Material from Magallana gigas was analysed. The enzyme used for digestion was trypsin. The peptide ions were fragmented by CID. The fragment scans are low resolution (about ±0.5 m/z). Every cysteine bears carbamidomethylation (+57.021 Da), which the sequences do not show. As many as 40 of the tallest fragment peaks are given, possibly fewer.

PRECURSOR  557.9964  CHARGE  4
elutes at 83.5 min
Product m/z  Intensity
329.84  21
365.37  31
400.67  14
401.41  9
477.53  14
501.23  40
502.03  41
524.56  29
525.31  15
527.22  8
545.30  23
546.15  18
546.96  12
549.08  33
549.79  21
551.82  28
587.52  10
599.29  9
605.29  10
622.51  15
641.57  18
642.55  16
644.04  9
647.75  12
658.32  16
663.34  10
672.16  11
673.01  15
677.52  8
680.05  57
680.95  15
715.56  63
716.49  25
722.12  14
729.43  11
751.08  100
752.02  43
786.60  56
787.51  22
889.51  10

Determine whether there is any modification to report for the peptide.
No modifications to list.

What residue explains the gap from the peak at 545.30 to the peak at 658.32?
The peaks are 113.02 apart, matching leucine or isoleucine (L/I) with residue mass 113.08.

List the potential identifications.
QCQQLAAADAMSHLEHMCK - 99%

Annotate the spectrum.
y10^2+ at 622.51; y11^2+ at 680.05; y12^2+ at 715.56; y13^2+ at 751.08; y13^3+ at 501.23; y14^2+ at 786.60; y16^3+ at 605.29; b4 at 545.30; b5 at 658.32; b6 at 729.43; b6^2+ at 365.37; b4-18 at 527.22

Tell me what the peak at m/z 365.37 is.
m/z: 365.37 | Ion: b6^2+ | Description: the first 6 residues (QCQQLA), charge 2+